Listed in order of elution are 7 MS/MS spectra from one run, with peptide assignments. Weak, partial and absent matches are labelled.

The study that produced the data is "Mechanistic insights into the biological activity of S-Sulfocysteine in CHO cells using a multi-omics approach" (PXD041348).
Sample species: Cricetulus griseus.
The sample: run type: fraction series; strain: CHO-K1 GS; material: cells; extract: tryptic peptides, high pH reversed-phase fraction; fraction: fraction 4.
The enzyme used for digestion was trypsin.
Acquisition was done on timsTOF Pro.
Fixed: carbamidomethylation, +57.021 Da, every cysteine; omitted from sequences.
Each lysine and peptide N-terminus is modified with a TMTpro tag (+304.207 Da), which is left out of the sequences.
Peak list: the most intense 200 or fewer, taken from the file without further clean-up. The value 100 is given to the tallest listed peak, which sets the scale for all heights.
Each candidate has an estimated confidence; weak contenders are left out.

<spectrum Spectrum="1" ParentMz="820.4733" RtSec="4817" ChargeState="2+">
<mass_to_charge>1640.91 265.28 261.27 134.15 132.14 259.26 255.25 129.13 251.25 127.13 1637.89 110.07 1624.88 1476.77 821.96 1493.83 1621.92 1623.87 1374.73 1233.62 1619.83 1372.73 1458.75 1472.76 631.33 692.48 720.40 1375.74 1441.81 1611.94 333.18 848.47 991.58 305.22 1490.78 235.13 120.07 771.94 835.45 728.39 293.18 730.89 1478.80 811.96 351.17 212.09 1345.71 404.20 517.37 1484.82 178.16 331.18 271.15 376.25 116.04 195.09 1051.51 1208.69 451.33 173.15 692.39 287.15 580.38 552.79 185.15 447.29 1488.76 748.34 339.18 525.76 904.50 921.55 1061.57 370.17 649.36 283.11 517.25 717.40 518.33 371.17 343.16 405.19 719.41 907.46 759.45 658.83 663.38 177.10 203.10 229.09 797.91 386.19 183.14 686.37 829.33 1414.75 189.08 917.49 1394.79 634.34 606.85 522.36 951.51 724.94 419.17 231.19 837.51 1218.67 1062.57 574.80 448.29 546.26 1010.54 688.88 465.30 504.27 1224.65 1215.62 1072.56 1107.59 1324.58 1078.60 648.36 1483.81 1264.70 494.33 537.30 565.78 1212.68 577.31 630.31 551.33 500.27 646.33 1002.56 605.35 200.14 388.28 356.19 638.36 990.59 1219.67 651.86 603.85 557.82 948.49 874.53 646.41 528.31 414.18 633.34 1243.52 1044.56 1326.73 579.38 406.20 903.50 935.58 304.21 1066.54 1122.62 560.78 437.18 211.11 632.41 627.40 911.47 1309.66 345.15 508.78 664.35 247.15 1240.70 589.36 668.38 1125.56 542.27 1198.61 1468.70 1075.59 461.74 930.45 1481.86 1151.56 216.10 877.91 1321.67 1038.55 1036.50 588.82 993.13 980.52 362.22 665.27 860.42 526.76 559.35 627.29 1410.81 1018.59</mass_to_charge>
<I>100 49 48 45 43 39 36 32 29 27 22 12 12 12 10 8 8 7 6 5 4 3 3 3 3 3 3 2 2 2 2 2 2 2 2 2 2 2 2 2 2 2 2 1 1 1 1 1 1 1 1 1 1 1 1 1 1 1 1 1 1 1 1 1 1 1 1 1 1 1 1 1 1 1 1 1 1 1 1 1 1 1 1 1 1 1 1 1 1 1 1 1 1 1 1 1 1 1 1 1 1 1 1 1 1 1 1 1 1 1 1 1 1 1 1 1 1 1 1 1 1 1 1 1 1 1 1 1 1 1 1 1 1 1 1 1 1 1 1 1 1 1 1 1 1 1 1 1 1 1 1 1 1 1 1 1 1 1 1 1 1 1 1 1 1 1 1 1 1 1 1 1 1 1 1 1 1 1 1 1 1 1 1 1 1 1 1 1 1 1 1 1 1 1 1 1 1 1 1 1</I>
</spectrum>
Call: AAAMANNLQK (prob. 90%)
Modifications: only the fixed ones
Molecular formula: C58[13C]14H124N16[15N]4O20S
Mass error: -3.2 ppm
Explained intensity: 23%
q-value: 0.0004
Organism: Cricetulus griseus
Stretches of unproven order: none
Matched peaks:
ion	m/z
tag reporter	127.13
tag reporter	129.13
tag reporter	132.14
tag reporter	134.15
whole tag	305.22
b1	376.25
b2	447.29
b2 13C	448.29
y1	451.33
b3	518.33
y2	579.38
y8-17^2+	588.82
b4	649.36
b5	720.40
prec-17^2+	811.96
b7	948.49
y6	991.58
b8	1061.57
b8 13C	1062.57
y7	1122.62
y9	1264.70

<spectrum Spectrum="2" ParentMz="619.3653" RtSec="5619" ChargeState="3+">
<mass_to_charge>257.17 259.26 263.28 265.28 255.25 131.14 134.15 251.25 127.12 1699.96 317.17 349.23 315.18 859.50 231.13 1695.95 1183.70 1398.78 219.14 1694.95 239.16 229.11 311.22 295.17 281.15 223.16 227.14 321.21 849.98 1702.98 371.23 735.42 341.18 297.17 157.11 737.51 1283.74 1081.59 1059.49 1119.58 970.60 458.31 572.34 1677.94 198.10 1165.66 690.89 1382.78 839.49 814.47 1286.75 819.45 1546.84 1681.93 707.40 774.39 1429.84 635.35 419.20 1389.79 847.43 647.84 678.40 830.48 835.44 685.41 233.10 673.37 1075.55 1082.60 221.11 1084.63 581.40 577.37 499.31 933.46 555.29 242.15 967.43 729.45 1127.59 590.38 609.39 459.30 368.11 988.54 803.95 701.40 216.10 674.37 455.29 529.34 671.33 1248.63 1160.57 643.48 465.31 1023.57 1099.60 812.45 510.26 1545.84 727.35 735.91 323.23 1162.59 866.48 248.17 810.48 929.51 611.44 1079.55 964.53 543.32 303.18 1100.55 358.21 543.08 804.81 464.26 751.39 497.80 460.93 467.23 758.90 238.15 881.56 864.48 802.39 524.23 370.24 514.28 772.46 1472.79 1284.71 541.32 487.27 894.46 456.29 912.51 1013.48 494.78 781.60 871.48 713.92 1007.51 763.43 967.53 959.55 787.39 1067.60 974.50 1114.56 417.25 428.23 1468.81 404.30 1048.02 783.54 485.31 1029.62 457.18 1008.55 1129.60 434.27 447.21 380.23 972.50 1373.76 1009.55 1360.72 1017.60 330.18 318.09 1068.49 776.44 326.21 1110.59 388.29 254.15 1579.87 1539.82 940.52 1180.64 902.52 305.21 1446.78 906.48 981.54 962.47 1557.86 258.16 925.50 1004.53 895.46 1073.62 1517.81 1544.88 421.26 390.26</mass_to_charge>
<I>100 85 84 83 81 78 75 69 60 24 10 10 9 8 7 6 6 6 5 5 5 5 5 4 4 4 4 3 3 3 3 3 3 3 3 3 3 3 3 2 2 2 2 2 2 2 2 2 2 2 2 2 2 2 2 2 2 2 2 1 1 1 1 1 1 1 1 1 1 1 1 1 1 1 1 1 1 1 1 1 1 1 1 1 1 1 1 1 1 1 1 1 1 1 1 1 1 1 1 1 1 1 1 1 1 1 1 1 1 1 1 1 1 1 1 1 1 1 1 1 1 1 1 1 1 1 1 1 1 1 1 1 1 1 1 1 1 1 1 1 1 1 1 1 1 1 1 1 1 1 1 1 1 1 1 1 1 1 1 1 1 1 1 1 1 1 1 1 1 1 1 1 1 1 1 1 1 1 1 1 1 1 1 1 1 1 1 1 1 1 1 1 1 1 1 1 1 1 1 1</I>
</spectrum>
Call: KMESVTNAVLR (prob. 90%)
Modifications: only the fixed ones
Molecular formula: C68[13C]14H144N18[15N]4O23S
Mass error: -5.7 ppm
Explained intensity: 25%
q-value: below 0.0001
Stretches of unproven order: V9-R11
Matched peaks:
ion	m/z
tag reporter	127.12
tag reporter	131.14
tag reporter	134.15
y1-18	157.11
y3-17	370.24
y4	458.31
b3^2+	499.31
y5	572.34
b7-18^2+	690.89
b8^2+	735.42
b8^2+ 13C	735.91
b1	737.51
y7	772.46
b9-17^2+	776.44
y8	859.50
y9	988.54
b4-17	1067.60
b4	1084.63
y10	1119.58
b5	1183.70
b7	1398.78

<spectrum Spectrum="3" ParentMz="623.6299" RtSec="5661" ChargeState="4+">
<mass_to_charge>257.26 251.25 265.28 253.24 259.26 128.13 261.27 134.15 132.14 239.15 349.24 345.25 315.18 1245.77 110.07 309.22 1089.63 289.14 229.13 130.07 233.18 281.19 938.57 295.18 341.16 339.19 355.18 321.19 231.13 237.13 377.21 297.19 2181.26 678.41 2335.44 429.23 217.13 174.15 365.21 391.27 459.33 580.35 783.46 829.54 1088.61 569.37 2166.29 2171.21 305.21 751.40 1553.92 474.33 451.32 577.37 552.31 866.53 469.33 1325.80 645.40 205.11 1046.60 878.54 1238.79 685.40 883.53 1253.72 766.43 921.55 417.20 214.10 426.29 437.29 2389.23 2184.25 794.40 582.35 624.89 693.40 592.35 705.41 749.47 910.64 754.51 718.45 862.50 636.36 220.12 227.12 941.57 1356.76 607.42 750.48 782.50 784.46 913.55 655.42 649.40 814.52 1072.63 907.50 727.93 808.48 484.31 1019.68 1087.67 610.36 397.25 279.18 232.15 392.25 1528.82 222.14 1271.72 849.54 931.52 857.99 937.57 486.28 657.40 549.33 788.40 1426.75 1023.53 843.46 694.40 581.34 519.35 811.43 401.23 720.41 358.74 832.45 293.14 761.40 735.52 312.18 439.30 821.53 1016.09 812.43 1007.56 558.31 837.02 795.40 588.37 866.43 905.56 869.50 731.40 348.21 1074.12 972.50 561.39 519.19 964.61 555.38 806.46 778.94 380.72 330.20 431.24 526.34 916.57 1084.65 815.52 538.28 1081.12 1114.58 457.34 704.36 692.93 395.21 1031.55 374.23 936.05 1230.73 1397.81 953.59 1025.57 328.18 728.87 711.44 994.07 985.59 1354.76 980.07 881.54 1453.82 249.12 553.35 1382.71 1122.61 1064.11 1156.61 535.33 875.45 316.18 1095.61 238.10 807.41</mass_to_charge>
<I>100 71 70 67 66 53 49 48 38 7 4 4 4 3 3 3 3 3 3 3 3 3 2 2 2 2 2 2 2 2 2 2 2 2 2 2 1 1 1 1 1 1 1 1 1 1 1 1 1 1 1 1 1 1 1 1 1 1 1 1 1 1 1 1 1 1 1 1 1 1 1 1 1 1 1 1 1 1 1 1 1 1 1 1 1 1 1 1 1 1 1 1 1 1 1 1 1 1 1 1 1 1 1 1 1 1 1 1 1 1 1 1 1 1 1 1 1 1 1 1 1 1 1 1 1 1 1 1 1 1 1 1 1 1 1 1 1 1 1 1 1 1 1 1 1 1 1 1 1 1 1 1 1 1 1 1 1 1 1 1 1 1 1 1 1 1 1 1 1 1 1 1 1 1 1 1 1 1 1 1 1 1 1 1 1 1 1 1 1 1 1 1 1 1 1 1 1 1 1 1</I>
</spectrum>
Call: SKITVTSEVPFSKR (prob. 60%)
Matched peaks:
ion	m/z
tag reporter	128.13
tag reporter	132.14
tag reporter	134.15
y3^3+	232.15
whole tag	305.21
b1	392.25
b3^2+	469.33
b5^2+	569.37
y2	607.42
b8^2+	727.93
y5-17	921.55
y5	938.57
b6	1238.79
y8	1253.72
y9	1354.76
y10	1453.82
b9	1553.92

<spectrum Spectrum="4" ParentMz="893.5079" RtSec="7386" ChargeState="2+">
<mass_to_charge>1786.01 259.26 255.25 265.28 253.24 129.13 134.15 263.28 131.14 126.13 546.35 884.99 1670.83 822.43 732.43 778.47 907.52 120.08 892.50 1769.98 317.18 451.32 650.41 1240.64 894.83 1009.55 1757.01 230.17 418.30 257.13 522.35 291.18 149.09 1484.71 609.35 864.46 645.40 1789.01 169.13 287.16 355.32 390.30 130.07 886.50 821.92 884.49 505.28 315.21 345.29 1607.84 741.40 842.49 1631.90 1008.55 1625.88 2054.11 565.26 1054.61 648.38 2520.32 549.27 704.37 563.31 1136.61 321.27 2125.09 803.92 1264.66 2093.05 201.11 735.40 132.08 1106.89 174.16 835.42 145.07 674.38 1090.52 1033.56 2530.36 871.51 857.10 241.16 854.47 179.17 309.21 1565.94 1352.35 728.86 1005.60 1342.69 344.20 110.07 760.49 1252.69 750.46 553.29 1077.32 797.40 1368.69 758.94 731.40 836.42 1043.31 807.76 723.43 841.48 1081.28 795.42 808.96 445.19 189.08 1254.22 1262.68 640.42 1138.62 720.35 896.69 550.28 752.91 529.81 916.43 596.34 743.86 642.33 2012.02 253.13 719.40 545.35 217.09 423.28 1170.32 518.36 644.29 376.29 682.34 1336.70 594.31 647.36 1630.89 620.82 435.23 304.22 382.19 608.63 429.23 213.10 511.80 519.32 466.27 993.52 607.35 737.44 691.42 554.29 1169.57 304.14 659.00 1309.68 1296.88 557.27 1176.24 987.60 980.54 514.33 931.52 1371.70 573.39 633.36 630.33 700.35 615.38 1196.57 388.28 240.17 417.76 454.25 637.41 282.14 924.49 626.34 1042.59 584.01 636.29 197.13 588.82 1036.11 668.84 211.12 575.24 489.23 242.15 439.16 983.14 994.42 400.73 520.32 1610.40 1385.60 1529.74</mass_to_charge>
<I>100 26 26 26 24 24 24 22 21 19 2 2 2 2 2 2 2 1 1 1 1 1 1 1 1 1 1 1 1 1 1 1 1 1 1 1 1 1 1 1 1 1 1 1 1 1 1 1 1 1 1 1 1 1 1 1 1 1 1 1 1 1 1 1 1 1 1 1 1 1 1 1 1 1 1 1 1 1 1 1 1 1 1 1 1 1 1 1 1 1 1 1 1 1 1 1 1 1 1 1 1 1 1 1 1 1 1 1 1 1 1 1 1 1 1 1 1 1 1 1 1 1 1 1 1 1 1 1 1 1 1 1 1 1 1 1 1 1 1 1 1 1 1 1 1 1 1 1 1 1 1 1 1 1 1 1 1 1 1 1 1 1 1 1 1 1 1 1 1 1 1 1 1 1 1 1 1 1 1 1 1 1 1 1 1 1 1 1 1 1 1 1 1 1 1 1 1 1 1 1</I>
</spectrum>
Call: LQWFEQQAK (prob. 90%)
Modifications: only the fixed ones
Molecular formula: C71[13C]14H130N16[15N]4O21
Mass error: -3.2 ppm
Explained intensity: 53%
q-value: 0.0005
Stretches of unproven order: none
Matched peaks:
ion	m/z
Imm-F	120.08
tag reporter	126.13
tag reporter	129.13
tag reporter	131.14
tag reporter	134.15
a1	390.30
b1	418.30
y1	451.32
a2	518.36
y2	522.35
b2	546.35
y3	650.41
b3	732.43
y4	778.47
prec-17^2+	884.99
y5	907.52
b5	1008.55
b6	1136.61
b7	1264.66
prec	1786.01

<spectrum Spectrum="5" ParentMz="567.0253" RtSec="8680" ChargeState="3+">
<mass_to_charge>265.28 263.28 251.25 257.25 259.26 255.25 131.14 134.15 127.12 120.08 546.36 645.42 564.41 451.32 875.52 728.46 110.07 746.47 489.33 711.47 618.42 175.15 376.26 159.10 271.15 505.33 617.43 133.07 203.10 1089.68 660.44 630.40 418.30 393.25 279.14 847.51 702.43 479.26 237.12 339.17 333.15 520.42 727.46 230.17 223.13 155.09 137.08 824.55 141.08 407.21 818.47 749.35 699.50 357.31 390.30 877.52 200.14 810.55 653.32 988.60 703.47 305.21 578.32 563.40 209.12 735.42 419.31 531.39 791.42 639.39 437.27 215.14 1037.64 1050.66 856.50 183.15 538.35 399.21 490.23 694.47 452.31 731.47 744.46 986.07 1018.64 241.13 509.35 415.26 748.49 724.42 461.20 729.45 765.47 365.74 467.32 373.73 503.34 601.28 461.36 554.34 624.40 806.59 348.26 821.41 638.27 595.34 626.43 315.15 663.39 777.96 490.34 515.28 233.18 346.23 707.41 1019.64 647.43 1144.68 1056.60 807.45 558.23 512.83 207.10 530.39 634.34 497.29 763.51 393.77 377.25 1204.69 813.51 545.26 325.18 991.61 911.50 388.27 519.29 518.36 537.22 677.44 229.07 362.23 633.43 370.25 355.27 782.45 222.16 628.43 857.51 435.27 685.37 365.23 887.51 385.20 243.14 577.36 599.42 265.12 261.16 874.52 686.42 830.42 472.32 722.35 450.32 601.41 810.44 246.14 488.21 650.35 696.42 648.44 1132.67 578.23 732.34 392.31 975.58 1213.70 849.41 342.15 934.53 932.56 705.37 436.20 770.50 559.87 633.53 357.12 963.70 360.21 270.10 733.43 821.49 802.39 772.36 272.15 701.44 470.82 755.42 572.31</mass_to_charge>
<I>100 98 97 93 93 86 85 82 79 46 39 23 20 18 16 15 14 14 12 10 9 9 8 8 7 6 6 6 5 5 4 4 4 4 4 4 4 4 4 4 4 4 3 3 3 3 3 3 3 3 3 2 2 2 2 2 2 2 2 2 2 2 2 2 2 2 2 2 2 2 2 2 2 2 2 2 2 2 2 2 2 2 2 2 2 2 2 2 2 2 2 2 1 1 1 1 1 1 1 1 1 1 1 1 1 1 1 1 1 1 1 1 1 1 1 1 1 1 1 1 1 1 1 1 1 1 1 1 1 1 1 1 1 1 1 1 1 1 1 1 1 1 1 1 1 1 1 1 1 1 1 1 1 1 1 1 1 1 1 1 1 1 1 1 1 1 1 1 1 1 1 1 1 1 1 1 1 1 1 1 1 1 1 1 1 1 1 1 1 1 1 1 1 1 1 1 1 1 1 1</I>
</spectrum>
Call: ALGVTEIFIK (prob. 99%)
Modifications: only the fixed ones
Molecular formula: C68[13C]14H137N13[15N]4O20
Mass error: -2.1 ppm
Explained intensity: 35%
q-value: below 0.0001
Organism: Cricetulus griseus
Stretches of unproven order: none
Matched peaks:
ion	m/z
Imm-F	120.08
tag reporter	127.12
tag reporter	131.14
tag reporter	134.15
a1	348.26
b1	376.26
y1	451.32
b2	489.33
a3	518.36
b3	546.36
y2	564.41
y7^2+	577.36
a4	617.43
b4	645.42
y3	711.47
b5-18	728.46
b5	746.47
y4	824.55
b6	875.52
b7	988.60

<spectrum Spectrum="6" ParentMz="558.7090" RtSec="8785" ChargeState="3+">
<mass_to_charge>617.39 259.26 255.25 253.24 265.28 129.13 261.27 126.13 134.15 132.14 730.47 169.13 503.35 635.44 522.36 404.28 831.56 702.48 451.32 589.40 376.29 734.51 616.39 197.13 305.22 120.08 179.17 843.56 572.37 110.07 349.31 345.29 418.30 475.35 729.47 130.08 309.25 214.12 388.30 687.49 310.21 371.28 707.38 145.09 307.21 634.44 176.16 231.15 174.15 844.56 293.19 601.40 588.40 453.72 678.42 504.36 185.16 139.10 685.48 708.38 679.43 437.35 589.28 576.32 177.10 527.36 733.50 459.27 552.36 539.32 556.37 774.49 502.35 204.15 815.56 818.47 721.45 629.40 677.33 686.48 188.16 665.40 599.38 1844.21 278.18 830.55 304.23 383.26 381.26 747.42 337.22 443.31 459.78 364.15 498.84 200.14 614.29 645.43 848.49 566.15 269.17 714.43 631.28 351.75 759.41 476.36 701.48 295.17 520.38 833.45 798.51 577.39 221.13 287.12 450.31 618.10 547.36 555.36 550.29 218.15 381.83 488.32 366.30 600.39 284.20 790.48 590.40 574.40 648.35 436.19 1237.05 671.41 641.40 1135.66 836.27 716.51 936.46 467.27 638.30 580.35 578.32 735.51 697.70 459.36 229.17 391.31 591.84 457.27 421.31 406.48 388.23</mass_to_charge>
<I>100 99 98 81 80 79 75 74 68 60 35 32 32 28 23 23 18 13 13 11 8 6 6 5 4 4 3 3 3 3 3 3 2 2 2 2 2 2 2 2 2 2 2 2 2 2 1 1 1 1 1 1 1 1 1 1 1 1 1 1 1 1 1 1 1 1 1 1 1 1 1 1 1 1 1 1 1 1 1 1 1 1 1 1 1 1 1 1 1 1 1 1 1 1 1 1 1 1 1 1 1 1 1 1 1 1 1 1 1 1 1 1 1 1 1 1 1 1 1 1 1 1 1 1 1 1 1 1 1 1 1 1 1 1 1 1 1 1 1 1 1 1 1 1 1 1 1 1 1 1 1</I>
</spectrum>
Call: VVNIIPVIAK (prob. 99%)
Modifications: only the fixed ones
Molecular formula: C67[13C]14H142N14[15N]4O18
Mass error: -2.9 ppm
Explained intensity: 51%
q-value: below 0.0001
Organism: Cricetulus griseus
Stretches of unproven order: none
Matched peaks:
ion	m/z
tag reporter	126.13
tag reporter	129.13
tag reporter	132.14
tag reporter	134.15
int IPV	310.21
a1	376.29
b1	404.28
y1	451.32
a2	475.35
a2 13C	476.36
b2	503.35
b2 13C	504.36
y2	522.36
a3	589.40
a3 13C	590.40
b3-18	599.38
b3	617.39
y3	635.44
a4	702.48
b4	730.47
y4	734.51
y4 13C	735.51
a5	815.56
y5	831.56
b5	843.56
b5 13C	844.56

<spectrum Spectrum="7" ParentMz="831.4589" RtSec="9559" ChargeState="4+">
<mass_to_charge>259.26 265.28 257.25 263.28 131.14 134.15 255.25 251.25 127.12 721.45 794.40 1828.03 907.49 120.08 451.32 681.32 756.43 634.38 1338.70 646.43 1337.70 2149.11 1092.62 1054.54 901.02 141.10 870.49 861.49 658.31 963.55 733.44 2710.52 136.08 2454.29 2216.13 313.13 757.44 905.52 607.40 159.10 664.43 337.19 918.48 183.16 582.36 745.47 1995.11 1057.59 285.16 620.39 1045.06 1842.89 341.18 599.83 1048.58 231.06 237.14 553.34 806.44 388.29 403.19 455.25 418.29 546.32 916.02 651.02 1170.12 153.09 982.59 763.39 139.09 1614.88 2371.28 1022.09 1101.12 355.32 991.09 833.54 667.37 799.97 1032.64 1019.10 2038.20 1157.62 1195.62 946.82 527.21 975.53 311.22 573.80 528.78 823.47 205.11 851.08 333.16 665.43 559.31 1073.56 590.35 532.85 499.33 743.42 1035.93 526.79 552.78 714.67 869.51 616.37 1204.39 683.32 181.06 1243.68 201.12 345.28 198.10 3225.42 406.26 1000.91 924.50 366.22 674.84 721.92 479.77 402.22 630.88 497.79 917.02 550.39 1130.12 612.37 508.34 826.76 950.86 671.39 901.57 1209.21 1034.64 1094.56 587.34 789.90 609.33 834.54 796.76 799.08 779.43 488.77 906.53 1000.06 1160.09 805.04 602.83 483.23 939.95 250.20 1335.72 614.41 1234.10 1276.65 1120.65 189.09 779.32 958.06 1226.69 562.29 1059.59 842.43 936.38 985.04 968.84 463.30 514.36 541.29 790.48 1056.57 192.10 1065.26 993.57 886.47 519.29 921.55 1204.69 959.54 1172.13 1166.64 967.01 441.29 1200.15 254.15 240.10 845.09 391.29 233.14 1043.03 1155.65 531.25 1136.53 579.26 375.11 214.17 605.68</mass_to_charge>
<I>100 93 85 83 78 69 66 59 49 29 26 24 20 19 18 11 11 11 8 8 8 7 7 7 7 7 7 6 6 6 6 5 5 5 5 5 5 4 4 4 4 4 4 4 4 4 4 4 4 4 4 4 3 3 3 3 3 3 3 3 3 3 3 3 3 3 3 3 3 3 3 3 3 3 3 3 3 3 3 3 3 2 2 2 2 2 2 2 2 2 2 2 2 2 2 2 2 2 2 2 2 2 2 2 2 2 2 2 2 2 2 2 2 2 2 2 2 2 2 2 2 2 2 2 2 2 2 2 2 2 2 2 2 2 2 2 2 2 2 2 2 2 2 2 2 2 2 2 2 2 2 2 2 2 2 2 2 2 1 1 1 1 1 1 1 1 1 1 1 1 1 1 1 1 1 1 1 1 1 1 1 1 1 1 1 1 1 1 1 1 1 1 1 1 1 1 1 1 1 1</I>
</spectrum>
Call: LSEVQNM[+15.9949]ASEEKLEQLLSSMK (prob. 90%)
Modifications: oxidation on M7
Molecular formula: C124[13C]21H247N29[15N]6O47S2
Mass error: +2.5 ppm
Explained intensity: 21%
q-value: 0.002
Organism: Cricetulus griseus
Stretches of unproven order: S2-E3, A8-S9, E10-Q15
Matched peaks:
ion	m/z
tag reporter	127.12
tag reporter	131.14
tag reporter	134.15
b1	418.29
y1	451.32
y2	582.36
b3-18	616.37
b3	634.38
b4	733.44
y4	756.43
b5	861.49
y5	869.51
b6	975.53
y6	982.59
y12^2+	1022.09
y13-18^2+	1056.57
y7-18	1092.62
y14^2+	1101.12
b16	2454.29